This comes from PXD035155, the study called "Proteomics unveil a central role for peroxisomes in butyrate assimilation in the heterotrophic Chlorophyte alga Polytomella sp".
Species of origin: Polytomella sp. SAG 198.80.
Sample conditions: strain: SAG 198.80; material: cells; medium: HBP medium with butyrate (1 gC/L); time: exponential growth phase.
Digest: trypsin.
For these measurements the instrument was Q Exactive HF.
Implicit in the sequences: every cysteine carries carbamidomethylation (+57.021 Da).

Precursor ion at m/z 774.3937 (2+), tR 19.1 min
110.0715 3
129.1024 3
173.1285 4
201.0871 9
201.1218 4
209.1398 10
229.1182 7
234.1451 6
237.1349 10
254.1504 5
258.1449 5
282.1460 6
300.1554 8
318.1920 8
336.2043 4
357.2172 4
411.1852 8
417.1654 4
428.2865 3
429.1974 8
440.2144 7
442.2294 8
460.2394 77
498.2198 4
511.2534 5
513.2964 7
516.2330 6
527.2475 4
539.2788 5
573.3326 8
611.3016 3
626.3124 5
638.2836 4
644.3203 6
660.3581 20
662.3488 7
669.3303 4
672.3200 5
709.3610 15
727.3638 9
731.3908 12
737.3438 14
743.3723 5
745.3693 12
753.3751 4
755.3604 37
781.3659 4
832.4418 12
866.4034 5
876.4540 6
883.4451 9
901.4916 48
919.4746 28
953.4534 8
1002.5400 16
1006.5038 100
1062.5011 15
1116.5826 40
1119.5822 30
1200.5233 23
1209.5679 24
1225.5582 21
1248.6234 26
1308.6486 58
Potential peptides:
  EAVEISSTASLPESK (confidence 99%)
Modifications: none | Molecular formula: C65H110N16O27 | Calculated mass: 1546.7726 Da | Intensity explained: 43% | Bond coverage: 10 of 14 | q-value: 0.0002 | Source protein: V-type proton ATPase subunit a (PPAR00522_LOCUS17434, A0A7S0VAI9) | Observed mass: 1546.773 Da | Order not fixed by the main ion series: E1-A2, S10-L11, P12-E13, S14-K15
Peak identities: 129.10 = y_1-H2O, 173.13 = internal IS-CO, 201.09 = b_2, 201.12 = internal IS, 229.12 = internal VE, 234.15 = y_2, 282.15 = b_3-H2O, 300.16 = b_3, 411.19 = b_4-H2O, 429.20 = b_4, 442.23 = y_4-H2O, 460.24 = y_4, 611.30 = b_6-H2O, 660.36 = y_6, 731.39 = y_7, 832.44 = y_8, 919.47 = y_9, 1006.50 = y_10, 1119.58 = y_11, 1248.62 = y_12